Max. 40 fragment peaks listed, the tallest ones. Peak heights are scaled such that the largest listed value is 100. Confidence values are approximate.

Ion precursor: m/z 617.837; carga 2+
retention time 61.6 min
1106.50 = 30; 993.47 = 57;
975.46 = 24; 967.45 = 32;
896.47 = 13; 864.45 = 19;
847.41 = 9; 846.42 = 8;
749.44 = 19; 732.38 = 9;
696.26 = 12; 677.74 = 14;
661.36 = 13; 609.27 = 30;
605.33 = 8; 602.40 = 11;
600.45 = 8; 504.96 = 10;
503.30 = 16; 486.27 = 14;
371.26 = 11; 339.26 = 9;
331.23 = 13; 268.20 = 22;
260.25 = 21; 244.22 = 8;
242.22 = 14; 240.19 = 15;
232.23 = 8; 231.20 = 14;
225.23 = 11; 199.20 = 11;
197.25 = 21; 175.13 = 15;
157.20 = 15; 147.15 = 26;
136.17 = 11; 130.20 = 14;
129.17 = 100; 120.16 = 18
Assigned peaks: y1 +K (147.15); y2 +L (260.25); y4 +NE (503.30); y5 +V (602.40); y6 +F (749.44); y7 +D (864.45); y8 +E (993.47); y9 +I (1106.50); b2 +KI (242.22); b3 +E (371.26); b4 +D (486.27); b6 +FV (732.38); b7 +N (846.42); b8 +E (975.46); y1-H2O (129.17); y7-NH3 (847.41); b2-NH3 (225.23); a5 (605.33); precursor-H2O++ (609.27); immonium F (120.16)
Assignment: KIEDFVNELK
Confidence: 0.99
Mods: none
Molecular formula: C56H91N13O18
Calculated monoisotopic mass: 1233.6605 Da
Explained intensity: 62%
Bond coverage: 9 of 9
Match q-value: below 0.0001

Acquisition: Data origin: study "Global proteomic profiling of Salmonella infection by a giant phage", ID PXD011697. The analysed material came from Salmonella phage SPN3US. Experimental condition: material: cells; medium: M9CA medium with glucose. Peptides were generated by digestion with trypsin. Tandem mass spectra were obtained on Orbitrap Fusion Lumos. Expect fragment mass errors of up to 0.5 m/z.